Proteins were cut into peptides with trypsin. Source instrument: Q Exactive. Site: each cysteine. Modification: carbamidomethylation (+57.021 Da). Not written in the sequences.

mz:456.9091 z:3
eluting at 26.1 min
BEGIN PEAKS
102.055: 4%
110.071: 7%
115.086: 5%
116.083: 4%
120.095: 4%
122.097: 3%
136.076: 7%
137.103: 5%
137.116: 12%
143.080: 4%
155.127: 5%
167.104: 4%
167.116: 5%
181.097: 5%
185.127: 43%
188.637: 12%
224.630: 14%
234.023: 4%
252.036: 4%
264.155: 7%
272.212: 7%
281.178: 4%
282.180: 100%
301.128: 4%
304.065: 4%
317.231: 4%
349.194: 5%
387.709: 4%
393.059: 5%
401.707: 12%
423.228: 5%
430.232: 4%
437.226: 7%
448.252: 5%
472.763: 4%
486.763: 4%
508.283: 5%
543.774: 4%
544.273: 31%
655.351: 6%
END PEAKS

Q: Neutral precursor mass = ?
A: It comes to 1367.705 Da, via (m/z − 1.00728) × 3.

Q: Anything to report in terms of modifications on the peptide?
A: Yep: a heavy SILAC label on R1, a heavy SILAC label on R2 and a heavy SILAC label on R12.

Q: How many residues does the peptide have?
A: The peptide is 12 residues long.

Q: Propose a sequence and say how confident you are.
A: R(+10)R(+10)DPAGEAVDPR(+10), probability 99%

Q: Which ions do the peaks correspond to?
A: [(185.127, "y(1)+"), (282.180, "y(2)+"), (167.116, "b(2)++"), (448.252, "b(3)+"), (224.630, "b(3)++"), (401.707, "b(7)++"), (437.226, "b(8)++"), (486.763, "b(9)++"), (544.273, "b(10)++"), (655.351, "b(6)-H2O+"), (102.055, "imm(E)")]

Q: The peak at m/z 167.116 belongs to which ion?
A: You are looking at b(2)++ at m/z 167.116, which corresponds to the first 2 residues (RR), charge 2+.

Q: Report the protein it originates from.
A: Zinc finger CCHC domain-containing protein 3 (ZCCHC3, Q9NUD5), residues 101 to 112.